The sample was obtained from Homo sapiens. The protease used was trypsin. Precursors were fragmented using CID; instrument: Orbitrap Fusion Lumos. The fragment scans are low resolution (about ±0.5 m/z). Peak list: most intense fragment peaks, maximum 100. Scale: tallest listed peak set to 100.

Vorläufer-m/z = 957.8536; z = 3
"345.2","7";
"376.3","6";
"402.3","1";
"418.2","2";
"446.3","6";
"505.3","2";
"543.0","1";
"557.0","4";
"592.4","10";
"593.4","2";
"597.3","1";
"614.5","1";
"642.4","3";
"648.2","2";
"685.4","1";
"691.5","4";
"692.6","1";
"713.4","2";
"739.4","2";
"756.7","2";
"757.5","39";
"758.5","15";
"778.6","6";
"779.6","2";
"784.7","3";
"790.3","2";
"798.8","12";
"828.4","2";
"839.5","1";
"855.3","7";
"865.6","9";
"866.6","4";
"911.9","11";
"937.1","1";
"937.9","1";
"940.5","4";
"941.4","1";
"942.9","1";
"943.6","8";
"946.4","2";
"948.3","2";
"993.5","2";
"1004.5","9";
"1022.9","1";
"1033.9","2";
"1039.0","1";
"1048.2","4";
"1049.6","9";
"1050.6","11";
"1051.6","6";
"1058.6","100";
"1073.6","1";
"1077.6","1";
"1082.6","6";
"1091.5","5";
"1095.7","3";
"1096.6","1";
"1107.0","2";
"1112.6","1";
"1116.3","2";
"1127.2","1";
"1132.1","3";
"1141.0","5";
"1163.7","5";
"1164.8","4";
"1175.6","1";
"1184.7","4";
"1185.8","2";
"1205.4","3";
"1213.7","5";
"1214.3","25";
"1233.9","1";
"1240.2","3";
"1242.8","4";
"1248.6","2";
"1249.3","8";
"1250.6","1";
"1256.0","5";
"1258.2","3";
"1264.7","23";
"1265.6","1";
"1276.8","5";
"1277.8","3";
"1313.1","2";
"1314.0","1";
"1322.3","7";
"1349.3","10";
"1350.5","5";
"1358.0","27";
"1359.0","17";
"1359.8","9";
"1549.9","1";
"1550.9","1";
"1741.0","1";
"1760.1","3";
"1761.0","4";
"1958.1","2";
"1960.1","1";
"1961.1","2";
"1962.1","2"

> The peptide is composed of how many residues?
23 amino acid residues.

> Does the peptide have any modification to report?
Yes, it carries a TMT 6/10/11-plex tag on the N-terminus and a TMT 6/10/11-plex tag on K23.

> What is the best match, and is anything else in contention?
[TMT6plex]-DTPVDAQRPIGSEILGQSSVSEK[TMT6plex] (prob. 99%)

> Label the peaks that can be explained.
376.3 [y1], 505.3 [y2], 592.4 [y3], 691.5 [y4], 778.6 [y5], 865.6 [y6], 1050.6 [y8], 1163.7 [y9], 1276.8 [y10], 1549.9 [y13], 1760.1 [y15], 1058.6 [y18++], 1213.7 [y21++], 345.2 [b1], 446.3 [b2], 642.4 [b4], 757.5 [b5], 557.0 [b8++], 798.8 [b13++], 855.3 [b14++], 911.9 [b15++], 1004.5 [b17++], 739.4 [b5-H2O], 1095.7 [b8-NH3], 593.4 [y3 iso1], 692.6 [y4 iso1], 758.5 [b5 iso1], 779.6 [y5 iso1], 866.6 [y6 iso1], 1051.6 [y8 iso1], 1096.6 [b8-NH3 iso1], 1164.8 [y9 iso1], 1277.8 [y10 iso1], 1550.9 [y13 iso1], 1761.0 [y15 iso1]

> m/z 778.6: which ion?
m/z 778.6 = y5; the last 5 residues (SVSEK), charge 1+.

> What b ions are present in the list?
b1, b2, b4, b5, b8, b13, b14, b15 and b17.

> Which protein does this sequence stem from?
WD repeat-containing protein 47 (WDR47, O94967), residues 378 to 400.